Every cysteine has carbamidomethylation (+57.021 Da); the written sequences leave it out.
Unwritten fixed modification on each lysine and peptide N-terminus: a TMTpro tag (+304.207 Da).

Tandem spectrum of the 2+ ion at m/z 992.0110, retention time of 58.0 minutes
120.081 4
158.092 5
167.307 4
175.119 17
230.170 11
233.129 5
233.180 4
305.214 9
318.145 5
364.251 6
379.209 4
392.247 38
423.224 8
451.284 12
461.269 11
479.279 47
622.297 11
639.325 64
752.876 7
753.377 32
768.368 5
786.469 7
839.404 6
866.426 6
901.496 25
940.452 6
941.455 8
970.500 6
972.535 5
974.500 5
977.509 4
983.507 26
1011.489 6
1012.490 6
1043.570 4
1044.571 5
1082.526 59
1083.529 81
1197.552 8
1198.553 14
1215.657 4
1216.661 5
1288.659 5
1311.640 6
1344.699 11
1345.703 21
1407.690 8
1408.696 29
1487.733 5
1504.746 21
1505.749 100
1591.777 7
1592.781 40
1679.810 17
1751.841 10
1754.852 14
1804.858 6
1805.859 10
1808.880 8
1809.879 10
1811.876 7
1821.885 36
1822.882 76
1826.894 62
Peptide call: SSPPIDAATAEPYGFR - almost certain, 99%
Modifications: only the fixed ones; Elemental formula: C83[13C]7H136N20[15N]2O28; Bonds covered: 12 of 15; Source protein: Microtubule-associated protein 1B (Map1b, P14873); Position in protein: 1814-1829; Neutral mass: 1982.007 Da; Peptide ends: one end was not made by the enzyme
Fragment matches: imm. F at 120.08, y1-NH3 at 158.09, y1 at 175.12, intact tag at 305.21, internal PYG at 318.15, a1 at 364.25, y3 at 379.21, b1 at 392.25, internal PPID at 423.22, a2 at 451.28, b2-H2O at 461.27, b2 at 479.28, y5-NH3 at 622.30, y5 at 639.33, y14^2+ at 752.88, y6 at 768.37, b5 at 786.47, y7 at 839.40, b6 at 901.50, y8 at 940.45, b7 at 972.54, parent-NH3^2+ at 983.51, y9 at 1011.49, y9 iso1 at 1012.49, b8 at 1043.57, b8 iso1 at 1044.57, y10 at 1082.53, y11 at 1197.55, b10 at 1215.66, b10 iso1 at 1216.66, b11 at 1344.70, y13 at 1407.69, y14 at 1504.75, y15 at 1591.78

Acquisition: Derived from Mus musculus. The sample: extract: streptavidin-enriched biotinylated proteins; fraction: fraction 4. The sample was digested using trypsin. Which fragmentation method? HCD.